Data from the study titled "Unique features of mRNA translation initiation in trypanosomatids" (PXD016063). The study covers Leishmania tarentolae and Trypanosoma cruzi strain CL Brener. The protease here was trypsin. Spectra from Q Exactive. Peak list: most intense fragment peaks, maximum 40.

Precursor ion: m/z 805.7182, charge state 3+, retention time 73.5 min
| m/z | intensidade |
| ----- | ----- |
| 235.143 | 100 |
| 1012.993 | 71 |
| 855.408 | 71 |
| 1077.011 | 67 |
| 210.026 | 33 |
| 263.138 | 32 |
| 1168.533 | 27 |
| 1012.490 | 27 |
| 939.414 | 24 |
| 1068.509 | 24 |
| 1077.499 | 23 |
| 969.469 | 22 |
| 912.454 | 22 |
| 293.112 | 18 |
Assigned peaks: y8 = 939.414, y10 +TQ = 1168.533, y15^2+ = 855.408, y18^2+ +SNL = 1012.490, y19^2+ +E = 1077.011, b2 +VY = 263.138, y19-NH3^2+ = 1068.509, a2 = 235.143, internal-YE = 293.112
Best match: VYESNLADLNKTQGDDDAYRK (good)
Mods: none
Precursor error: -0.9 ppm
Backbone bonds with an ion: 5 of 20